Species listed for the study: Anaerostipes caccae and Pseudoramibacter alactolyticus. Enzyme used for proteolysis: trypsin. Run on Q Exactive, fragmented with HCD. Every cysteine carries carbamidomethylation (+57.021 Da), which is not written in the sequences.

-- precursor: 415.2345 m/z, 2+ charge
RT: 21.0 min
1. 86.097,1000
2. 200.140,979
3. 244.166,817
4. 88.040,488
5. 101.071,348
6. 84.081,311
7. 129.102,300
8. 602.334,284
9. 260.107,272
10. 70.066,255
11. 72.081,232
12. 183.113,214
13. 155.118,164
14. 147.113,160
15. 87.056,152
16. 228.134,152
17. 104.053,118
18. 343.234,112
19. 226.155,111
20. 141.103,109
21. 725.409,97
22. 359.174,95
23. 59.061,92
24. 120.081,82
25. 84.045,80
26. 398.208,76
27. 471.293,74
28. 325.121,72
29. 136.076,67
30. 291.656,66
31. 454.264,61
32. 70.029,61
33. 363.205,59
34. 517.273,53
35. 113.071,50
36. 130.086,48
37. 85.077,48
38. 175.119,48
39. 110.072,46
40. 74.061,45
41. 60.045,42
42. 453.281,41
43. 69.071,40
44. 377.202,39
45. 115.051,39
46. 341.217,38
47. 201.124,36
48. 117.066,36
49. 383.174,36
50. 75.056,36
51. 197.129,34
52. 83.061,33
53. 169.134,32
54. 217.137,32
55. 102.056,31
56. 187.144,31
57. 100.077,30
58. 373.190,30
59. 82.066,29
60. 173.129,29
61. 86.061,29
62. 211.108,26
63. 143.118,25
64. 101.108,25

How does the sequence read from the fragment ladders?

The precursor at m/z 415.2345 with charge 2+ has a neutral mass of 828.454 Da.

y ladder, starting at 19.018 for water plus a proton, read from the C-terminus:
y1 147.113: +128.095 = K
y2 244.166: +97.053 = P
y3 343.234: +99.068 = V
y4 471.293: +128.059 = Q
y5 602.334: +131.041 = M
Delta (MH+ - last y): 227.13 = a gap that could be A + R, or L/I + N, or Q + V

b series, N-terminal end first, starting from the mass of a proton (1.007):
b2 228.134: +227.127 = a gap that could be A + R, or L/I + N, or Q + V
b3 359.174: +131.040 = M

What the steps support is (227.127 Da)MQVPK; they leave the rest open.

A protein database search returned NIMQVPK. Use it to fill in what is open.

227.127 = NI (calculated 227.127)
Total: 828.453 Da calculated, 828.454 Da from the precursor.

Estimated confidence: very strong
Fragment ions:
P immonium 70.066
V immonium 72.081
Q-NH3 immonium 84.045
K-NH3 immonium 84.081
L/I immonium 86.097
a1 87.056
Q immonium 101.071
K immonium 101.108
M immonium 104.053
y1-H2O 129.102
y1-NH3 130.086
y1 147.113
internal VP-CO 169.134
internal VP 197.129
a2 200.140
b2-NH3 211.108
y2-H2O 226.155
b2 228.134
y2 244.166
internal MQ 260.107
y3 343.234
b3 359.174
internal IMQ 373.190
y4-H2O 453.281
y4-NH3 454.264
y4 471.293
y5 602.334